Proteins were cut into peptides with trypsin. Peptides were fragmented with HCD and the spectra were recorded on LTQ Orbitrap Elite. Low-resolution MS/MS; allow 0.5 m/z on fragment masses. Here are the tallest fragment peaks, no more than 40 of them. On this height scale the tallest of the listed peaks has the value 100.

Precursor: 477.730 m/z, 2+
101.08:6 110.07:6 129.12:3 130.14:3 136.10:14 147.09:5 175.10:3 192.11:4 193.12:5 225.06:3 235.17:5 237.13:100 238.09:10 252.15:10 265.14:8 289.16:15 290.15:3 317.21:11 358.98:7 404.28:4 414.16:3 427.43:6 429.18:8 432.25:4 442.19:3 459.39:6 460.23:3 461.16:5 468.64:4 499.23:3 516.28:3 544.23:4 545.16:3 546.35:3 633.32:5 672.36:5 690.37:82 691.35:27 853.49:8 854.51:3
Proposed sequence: TYGSNDGIK
Probability correct: 0.99
Runners-up: none close
Modified residues: none | Protein match: Photosynthesis system II assembly factor Ycf48/Hcf136-like domain-containing protein (Ccel_0623, B8I780) | Position in protein: 559-567 | Neutral mass: 953.445 Da | Order taken from the database: S4-N5, G7-I8
Fragment matches:
y1-H2O	129.12
Imm-Y	136.10
y1	147.09
a2	237.13
b2	265.14
y3	317.21
y4-H2O	414.16
y4	432.25
y6	633.32
y7-H2O	672.36
y7	690.37
y7 isotope	691.35
y8	853.49
y8 isotope	854.51